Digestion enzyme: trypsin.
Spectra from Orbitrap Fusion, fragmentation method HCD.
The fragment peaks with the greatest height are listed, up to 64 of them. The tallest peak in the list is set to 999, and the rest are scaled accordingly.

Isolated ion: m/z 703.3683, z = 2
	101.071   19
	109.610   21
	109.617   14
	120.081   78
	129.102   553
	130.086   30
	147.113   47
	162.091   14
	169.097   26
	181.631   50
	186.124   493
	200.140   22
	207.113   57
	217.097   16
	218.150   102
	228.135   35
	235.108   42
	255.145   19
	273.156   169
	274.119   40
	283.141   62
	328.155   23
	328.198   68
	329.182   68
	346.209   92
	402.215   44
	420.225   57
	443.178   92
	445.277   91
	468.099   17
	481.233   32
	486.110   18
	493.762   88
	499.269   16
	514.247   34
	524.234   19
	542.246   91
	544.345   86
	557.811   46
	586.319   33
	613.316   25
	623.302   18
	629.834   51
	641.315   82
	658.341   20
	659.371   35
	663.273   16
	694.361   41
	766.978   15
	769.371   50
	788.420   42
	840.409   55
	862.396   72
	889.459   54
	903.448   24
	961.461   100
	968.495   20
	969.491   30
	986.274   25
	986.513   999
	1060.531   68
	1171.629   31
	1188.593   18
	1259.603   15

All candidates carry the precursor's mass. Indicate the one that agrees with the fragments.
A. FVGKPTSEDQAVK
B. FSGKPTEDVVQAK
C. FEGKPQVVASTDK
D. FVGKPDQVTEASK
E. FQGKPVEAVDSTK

B - FSGKPTEDVVQAK.

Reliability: 99%
Peak labels: imm Q = 101.071; imm F = 120.081; y1-18 = 129.102; y1-17 = 130.086; y1 = 147.113; internal GK = 186.124; y2-18 = 200.140; a2 = 207.113; b2-18 = 217.097; y2 = 218.150; internal VQ = 228.135; b2 = 235.108; internal SGK-18 = 255.145; internal SGK = 273.156; b3-18 = 274.119; y3-18 = 328.198; y3-17 = 329.182; y3 = 346.209; b4-18 = 402.215; b4 = 420.225; internal PTED = 443.178; y4 = 445.277; b9^2+ = 481.233; y9^2+ = 493.762; b5-18 = 499.269; internal PTEDV = 542.246; y5 = 544.345; y10^2+ = 557.811; y11^2+ = 586.319; y12^2+ = 629.834; internal PTEDVV = 641.315; y6 = 659.371; prec-18^2+ = 694.361; y7 = 788.420; b8 = 862.396; y8 = 889.459; b9 = 961.461; y9-18 = 968.495; y9-17 = 969.491; y9 = 986.513; b10 = 1060.531; y11 = 1171.629; b11 = 1188.593